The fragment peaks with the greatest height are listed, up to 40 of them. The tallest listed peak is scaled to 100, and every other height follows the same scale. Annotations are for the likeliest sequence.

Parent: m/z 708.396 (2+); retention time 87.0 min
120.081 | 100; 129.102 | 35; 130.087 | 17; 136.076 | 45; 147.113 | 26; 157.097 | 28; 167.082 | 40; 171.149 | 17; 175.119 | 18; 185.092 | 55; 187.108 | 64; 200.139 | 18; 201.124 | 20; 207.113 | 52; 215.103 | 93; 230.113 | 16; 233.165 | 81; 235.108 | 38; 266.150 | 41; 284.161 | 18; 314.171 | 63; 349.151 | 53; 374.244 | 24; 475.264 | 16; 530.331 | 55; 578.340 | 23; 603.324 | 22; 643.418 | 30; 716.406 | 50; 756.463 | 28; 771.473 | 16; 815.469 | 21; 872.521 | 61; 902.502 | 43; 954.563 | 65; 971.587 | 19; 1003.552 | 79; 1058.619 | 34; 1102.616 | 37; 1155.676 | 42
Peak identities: y1 +R at 175.119; y5 at 475.264; y6 +Q at 603.324; y7 +L at 716.406; y8 +V at 815.469; y9 +S at 902.502; y10 +T at 1003.552; y11 +V at 1102.616; b2 +DV at 215.103; b3 +V at 314.171; a2 at 187.108
Sequence: DVVVTSVLQTAAGR
Reliability: 0.99
Modifications: none | Chemical formula: C60H106N18O21 | Matched intensity: 32% | Cleavages seen: 9 of 13 | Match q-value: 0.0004 | Precursor neutral mass: 1414.777 Da

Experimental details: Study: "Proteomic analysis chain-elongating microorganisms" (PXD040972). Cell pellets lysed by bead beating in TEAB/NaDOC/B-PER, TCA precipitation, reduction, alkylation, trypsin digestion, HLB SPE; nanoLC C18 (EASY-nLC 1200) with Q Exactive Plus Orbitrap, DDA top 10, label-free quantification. Sample details: organism: Clostridium kluyveri-dominated enrichment culture; material: cell pellet; medium: mineral medium. The digestion used trypsin. Precursors were fragmented using HCD.